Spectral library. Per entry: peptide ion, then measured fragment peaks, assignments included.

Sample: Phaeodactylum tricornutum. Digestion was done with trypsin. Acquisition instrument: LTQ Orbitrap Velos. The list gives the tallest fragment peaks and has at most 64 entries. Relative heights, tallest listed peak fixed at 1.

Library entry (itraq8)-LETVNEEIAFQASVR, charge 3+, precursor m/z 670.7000
• 102.055; I=0.20 [immonium E]
• 136.076; I=0.10
• 145.107; I=0.05
• 147.109; I=0.05
• 175.119; I=0.16 [y1]
• 191.117; I=0.03
• 201.123; I=0.04 [internal TV]
• 201.183; I=0.07
• 203.183; I=0.08
• 215.140; I=0.03
• 219.194; I=0.11
• 221.195; I=0.07
• 244.092; I=0.14 [internal NE]
• 259.092; I=0.06 [internal EE]
• 305.208; I=0.11 [cleaved tag]
• 322.236; I=0.14
• 347.168; I=0.03 [internal AFQ]
• 361.217; I=0.07 [y3]
• 365.223; I=0.04
• 373.135; I=0.10 [internal NEE]
• 374.229; I=0.04
• 404.280; I=0.04
• 418.293; I=0.24 [b1]
• 431.255; I=0.04
• 432.255; I=0.18 [y4]
• 451.312; I=0.11
• 495.773; I=0.23
• 506.337; I=0.04
• 543.282; I=0.04 [y5-NH3]
• 547.336; I=0.20 [b2]
• 560.315; I=0.24 [y5]
• 570.857; I=0.06
• 579.369; I=0.04
• 603.366; I=0.04
• 604.364; I=0.05
• 627.858; I=0.08
• 628.368; I=0.04
• 630.368; I=0.15 [b3-H2O]
• 648.383; I=0.29 [b3]
• 683.415; I=0.04
• 684.404; I=0.03
• 707.383; I=0.59 [y6]
• 716.455; I=0.05
• 717.461; I=0.07
• 725.918; I=0.03
• 726.417; I=0.04
• 729.446; I=0.09 [b4-H2O]
• 747.451; I=0.27 [b4]
• 778.419; I=1.00 [y7]
• 809.472; I=0.04
• 815.514; I=0.06
• 816.526; I=0.06
• 861.493; I=0.26 [b5]
• 891.505; I=0.45 [y8]
• 990.535; I=0.26 [b6]
• 991.521; I=0.05
• 1020.538; I=0.16 [y9]
• 1091.594; I=0.05
• 1102.559; I=0.06 [b7-NH3]
• 1119.580; I=0.53 [b7]
• 1149.596; I=0.07 [y10]
• 1232.657; I=0.06 [b8]
• 1263.618; I=0.09 [y11]
• 1303.690; I=0.07 [b9]
Conf.: 0.99

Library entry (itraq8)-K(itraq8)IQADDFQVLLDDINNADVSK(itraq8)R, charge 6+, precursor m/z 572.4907
• 101.071; I=0.09 [immonium Q]
• 153.108; I=0.04
• 175.119; I=0.06 [y1]
• 185.165; I=0.10 [internal VL-CO]
• 199.181; I=0.14 [internal LL-CO]
• 213.160; I=0.09 [internal VL]
• 219.195; I=0.07
• 227.175; I=0.08 [internal LL]
• 229.118; I=0.07 [internal LD]
• 305.210; I=0.04 [cleaved tag]
• 342.199; I=0.04 [internal LLD]
• 344.145; I=0.16 [internal LDD]
• 347.727; I=0.11 [y3(2+)]
• 369.256; I=0.33 [b1(2+)]
• 397.261; I=0.21 [y4(2+)]
• 425.799; I=0.35 [b2(2+)]
• 427.251; I=0.06
• 451.312; I=0.10
• 454.776; I=0.60 [y5(2+)]
• 457.231; I=0.10 [internal LLDD]
• 481.951; I=0.05
• 489.830; I=0.19 [b3(2+)]
• 490.290; I=0.31 [y6(2+)]
• 506.310; I=0.06
• 518.959; I=0.08
• 525.343; I=0.10 [b4(2+)]
• 538.801; I=0.05 [y7-NH3(2+)]
• 547.315; I=0.40 [y7(2+)]
• 551.984; I=0.08
• 552.309; I=0.10
• 563.820; I=0.07
• 582.861; I=0.15 [b5(2+)]
• 587.319; I=0.06
• 595.824; I=0.24 [y8-NH3(2+)]
• 604.337; I=0.60 [y8(2+)]
• 609.826; I=0.08
• 638.376; I=0.06
• 639.874; I=0.10
• 640.373; I=1.00 [b6(2+)]
• 652.356; I=0.04 [y9-NH3(2+)]
• 660.879; I=0.10 [y9(2+)]
• 699.908; I=0.06
• 709.880; I=0.06 [y10-NH3(2+)]
• 713.404; I=0.05
• 713.907; I=0.44 [b7(2+)]
• 718.393; I=0.14 [y10(2+)]
• 722.422; I=0.12
• 758.869; I=0.05
• 759.387; I=0.05
• 760.880; I=0.05
• 763.937; I=0.10
• 767.389; I=0.12 [y11-NH3(2+)]
• 775.906; I=0.47 [y11(2+)]
• 777.936; I=0.87 [b8(2+)]
• 818.466; I=0.07 [b9-H2O(2+)]
• 823.936; I=0.14 [y12-NH3(2+)]
• 826.976; I=0.05
• 827.470; I=0.55 [b9(2+)]
• 832.446; I=0.32 [y12(2+)]
• 880.971; I=0.04
• 884.011; I=0.12 [b10(2+)]
• 889.005; I=0.05
• 1055.593; I=0.08 [b13(2+)]
• 1056.080; I=0.08
Conf.: 0.99

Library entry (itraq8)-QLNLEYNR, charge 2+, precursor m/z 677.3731
• 112.087; I=0.13 [immonium R-NH3]
• 122.063; I=0.08
• 136.076; I=0.32 [immonium Y]
• 141.094; I=0.10
• 143.101; I=0.05
• 145.108; I=0.07
• 147.110; I=0.05
• 149.115; I=0.05
• 158.092; I=0.13 [y1-NH3]
• 159.104; I=0.09
• 161.110; I=0.08
• 163.111; I=0.05
• 175.119; I=0.61 [y1]
• 200.140; I=0.09 [internal LN-CO]
• 201.184; I=0.20
• 203.183; I=0.14
• 205.190; I=0.11
• 219.194; I=0.07
• 221.195; I=0.05
• 228.134; I=0.25 [internal LN]
• 238.082; I=0.05
• 242.149; I=0.07
• 243.134; I=0.06 [internal LE]
• 255.108; I=0.11
• 272.136; I=0.26 [y2-NH3]
• 278.114; I=0.07 [internal YN]
• 289.161; I=0.10 [y2]
• 304.225; I=0.06
• 305.210; I=0.07 [cleaved tag]
• 322.236; I=0.06
• 339.166; I=0.15 [y5-NH3(2+)]
• 356.193; I=0.13
• 357.176; I=0.10 [internal NLE]
• 387.241; I=0.05
• 405.273; I=0.11 [a1]
• 418.172; I=0.10
• 433.268; I=0.71 [b1]
• 435.199; I=0.15 [y3-NH3]
• 452.222; I=0.42 [y3]
• 546.353; I=0.13 [b2]
• 581.265; I=0.19 [y4]
• 660.395; I=0.33 [b3]
• 661.388; I=0.06
• 668.863; I=0.08 [parent-NH3(2+)]
• 694.352; I=0.18 [y5]
• 704.336; I=0.06
• 773.471; I=0.09 [b4]
• 791.368; I=0.12 [y6-NH3]
• 808.395; I=0.35 [y6]
• 819.377; I=0.06
• 902.520; I=0.12 [b5]
• 921.479; I=0.35 [y7]
• 931.466; I=0.25
• 1031.523; I=0.10
• 1032.511; I=0.27
• 1049.537; I=1.00
• 1135.553; I=0.07
• 1189.622; I=0.05
• 1205.628; I=0.09
• 1207.631; I=0.19
• 1209.634; I=0.18
• 1211.634; I=0.11
• 1212.654; I=0.07
• 1213.642; I=0.09
Conf.: 0.99

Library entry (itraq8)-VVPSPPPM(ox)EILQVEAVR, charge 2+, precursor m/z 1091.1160
• 139.087; I=0.04
• 141.094; I=0.05
• 143.100; I=0.06
• 145.108; I=0.06
• 147.109; I=0.05
• 149.116; I=0.04
• 157.097; I=0.02 [internal PS-CO]
• 161.110; I=0.02
• 167.082; I=0.02 [internal PS-H2O]
• 175.119; I=0.11 [y1]
• 185.092; I=0.03 [internal PS]
• 195.112; I=0.02 [internal PP]
• 201.184; I=0.07
• 203.184; I=0.04
• 219.194; I=0.05
• 221.193; I=0.02
• 223.200; I=0.02
• 290.149; I=0.02
• 304.226; I=0.06
• 305.208; I=0.18
• 345.224; I=0.08 [y3]
• 376.283; I=0.15 [a1]
• 403.270; I=0.06
• 404.277; I=1.00 [b1]
• 475.350; I=0.10 [a2]
• 502.341; I=0.02
• 503.347; I=0.30 [b2]
• 504.242; I=0.02
• 520.276; I=0.02
• 536.278; I=0.02
• 617.327; I=0.03
• 659.440; I=0.02 [a4]
• 667.377; I=0.05 [y12-CH4SO(2+)]
• 669.420; I=0.02 [b4-H2O]
• 687.429; I=0.04 [b4]
• 699.379; I=0.03 [y12(2+)]
• 701.397; I=0.03 [y6]
• 716.413; I=0.02
• 730.417; I=0.03
• 814.486; I=0.04 [y7]
• 858.468; I=0.04
• 927.567; I=0.06 [y8]
• 957.543; I=0.03
• 1056.598; I=0.04 [y9]
• 1086.592; I=0.02
• 1139.649; I=0.02
• 1208.660; I=0.08
• 1236.690; I=0.06 [y11-CH4SO]
• 1256.695; I=0.02
• 1305.705; I=0.04
• 1333.749; I=0.09 [y12-CH4SO]
• 1404.749; I=0.02
• 1413.763; I=0.06
• 1414.799; I=0.02
• 1430.799; I=0.19 [y13-CH4SO]
• 1517.830; I=0.04 [y14-CH4SO]
• 1518.813; I=0.03
• 1528.839; I=0.02
• 1596.871; I=0.02
• 1597.872; I=0.04
• 1614.885; I=0.45 [y15-CH4SO]
• 1678.881; I=0.02 [y15]
• 1713.958; I=0.11 [y16-CH4SO]
• 1813.042; I=0.07
Conf.: 0.99

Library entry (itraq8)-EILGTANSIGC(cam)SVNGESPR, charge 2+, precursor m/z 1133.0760
• 112.086; I=0.03 [immonium R-NH3]
• 141.094; I=0.04
• 143.101; I=0.06
• 145.109; I=0.07
• 147.109; I=0.06
• 149.117; I=0.02
• 161.110; I=0.03
• 175.119; I=0.12 [y1]
• 201.183; I=0.15
• 203.183; I=0.09
• 219.194; I=0.10
• 221.194; I=0.04
• 255.145; I=0.12 [y2-NH3]
• 272.172; I=0.11 [y2]
• 304.224; I=0.04
• 305.212; I=0.05 [cleaved tag]
• 342.178; I=0.05 [y3-NH3]
• 359.203; I=0.19 [y3]
• 362.233; I=0.05
• 406.256; I=0.13 [a1]
• 433.250; I=0.08
• 434.253; I=1.00 [b1]
• 452.279; I=0.07
• 497.302; I=0.03
• 519.342; I=0.11 [a2]
• 525.301; I=0.02
• 545.266; I=0.06 [y5]
• 546.345; I=0.03
• 547.336; I=0.31 [b2]
• 615.346; I=0.03
• 632.426; I=0.03 [a3]
• 642.286; I=0.05 [y6-NH3]
• 659.306; I=0.06 [y6]
• 660.419; I=0.12 [b3]
• 717.446; I=0.07 [b4]
• 758.389; I=0.05 [y7]
• 800.478; I=0.02 [b5-H2O]
• 818.488; I=0.04 [b5]
• 845.420; I=0.06 [y8]
• 871.499; I=0.02
• 882.479; I=0.02
• 889.522; I=0.04 [b6]
• 1003.564; I=0.06 [b7]
• 1005.444; I=0.03 [y9]
• 1062.463; I=0.16 [y10]
• 1072.592; I=0.04 [b8-H2O]
• 1090.601; I=0.05 [b8]
• 1115.600; I=0.03
• 1175.550; I=0.06 [y11]
• 1176.525; I=0.02
• 1262.571; I=0.09 [y12]
• 1263.600; I=0.03
• 1359.604; I=0.05 [y13-NH3]
• 1376.623; I=0.07 [y13]
• 1377.603; I=0.04
• 1447.654; I=0.10 [y14]
• 1548.709; I=0.04 [y15]
• 1588.713; I=0.03 [y16-NH3]
• 1605.729; I=0.21 [y16]
• 1718.811; I=0.12 [y17]
• 1814.846; I=0.02 [y18-NH3]
• 1831.909; I=0.08 [y18]
• 1943.904; I=0.03
• 1960.939; I=0.11
Conf.: 0.99